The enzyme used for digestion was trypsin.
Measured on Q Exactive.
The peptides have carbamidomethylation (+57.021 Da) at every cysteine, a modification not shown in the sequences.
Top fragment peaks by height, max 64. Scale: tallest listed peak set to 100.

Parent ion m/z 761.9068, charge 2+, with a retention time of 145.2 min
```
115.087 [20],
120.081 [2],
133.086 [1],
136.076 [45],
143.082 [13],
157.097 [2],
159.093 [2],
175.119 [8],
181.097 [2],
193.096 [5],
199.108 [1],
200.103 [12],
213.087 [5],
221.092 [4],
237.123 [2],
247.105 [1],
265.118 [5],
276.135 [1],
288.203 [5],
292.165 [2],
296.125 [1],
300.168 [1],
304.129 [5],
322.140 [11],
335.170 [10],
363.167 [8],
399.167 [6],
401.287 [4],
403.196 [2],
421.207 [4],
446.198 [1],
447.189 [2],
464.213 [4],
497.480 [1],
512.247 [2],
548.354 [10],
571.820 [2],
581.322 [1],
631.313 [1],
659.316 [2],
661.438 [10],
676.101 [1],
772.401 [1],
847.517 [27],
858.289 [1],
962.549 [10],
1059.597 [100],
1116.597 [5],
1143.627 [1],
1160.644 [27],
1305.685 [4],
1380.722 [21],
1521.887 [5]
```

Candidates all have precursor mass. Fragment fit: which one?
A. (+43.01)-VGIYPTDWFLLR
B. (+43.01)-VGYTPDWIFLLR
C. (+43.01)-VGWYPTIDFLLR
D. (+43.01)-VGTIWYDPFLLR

B, namely (+43.01)-VGYTPDWIFLLR. b and y ion matches: 7 for A, 14 for B, 7 for C and 7 for D.

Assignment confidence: high, 85%
Assigned peaks:
- 115.087: a1
- 120.081: imm(F)
- 136.076: imm(Y)
- 143.082: b1
- 159.093: imm(W)
- 175.119: y1
- 181.097: TP-H2O internal
- 193.096: GY-CO internal
- 199.108: TP internal
- 200.103: b2
- 213.087: PD internal
- 221.092: GY internal
- 237.123: YT-CO internal
- 265.118: YT internal
- 288.203: y2
- 300.168: WI internal
- 304.129: GYT-H2O internal
- 322.140: GYT internal
- 335.170: a3
- 363.167: b3
- 399.167: PDW internal
- 401.287: y3
- 446.198: b4-H2O
- 464.213: b4
- 512.247: PDWI internal
- 548.354: y4
- 571.820: y9-H2O++
- 659.316: PDWIF internal
- 661.438: y5
- 772.401: PDWIFL internal
- 847.517: y6
- 962.549: y7
- 1059.597: y8
- 1143.627: y9-NH3
- 1160.644: y9
- 1380.722: y11